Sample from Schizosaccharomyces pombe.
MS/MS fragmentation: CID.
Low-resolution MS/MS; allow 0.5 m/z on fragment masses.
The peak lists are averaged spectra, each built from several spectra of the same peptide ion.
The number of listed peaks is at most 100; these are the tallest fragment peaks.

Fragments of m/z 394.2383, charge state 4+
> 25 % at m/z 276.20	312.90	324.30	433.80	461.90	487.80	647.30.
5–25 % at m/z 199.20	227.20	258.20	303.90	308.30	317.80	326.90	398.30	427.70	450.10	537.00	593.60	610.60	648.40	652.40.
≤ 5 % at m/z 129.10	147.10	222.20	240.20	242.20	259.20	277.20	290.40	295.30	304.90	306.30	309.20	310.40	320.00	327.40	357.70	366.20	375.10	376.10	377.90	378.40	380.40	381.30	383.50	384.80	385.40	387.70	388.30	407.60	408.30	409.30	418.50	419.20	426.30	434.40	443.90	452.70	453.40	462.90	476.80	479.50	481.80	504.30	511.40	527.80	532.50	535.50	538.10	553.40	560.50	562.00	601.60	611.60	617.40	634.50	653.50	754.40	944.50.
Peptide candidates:
1. IIKPTVPAHLLDEK (confident)
Modifications: none
Formula: C73H124N18O20
Calculated monoisotopic mass: 1572.9239 Da
Intensity explained: 61%
Backbone bonds with an ion: 9 of 13
Protein: S-adenosylmethionine synthase (sam1, O60198)
Location: 213-226
Taxon: Schizosaccharomyces pombe
Residues the ladder does not order: P4-T5, P7-A8, L11-D12, E13-K14
Interpreted peaks: y2+ = 276.20, y4+ = 504.30, y5+ = 617.40, y6++ = 377.90, y8++ = 461.90, y8+++ = 308.30, y9++ = 511.40, y11++ = 610.60, y12+++ = 450.10, y13+++ = 487.80, b2+ = 227.20, b5+ = 553.40, b6+ = 652.40, b6++ = 326.90, b9++ = 479.50, b12+++ = 433.80, y1-H2O+ = 129.10, y2-H2O+ = 258.20, b6-H2O++ = 317.80, a2+ = 199.20, b6+ isotope = 653.50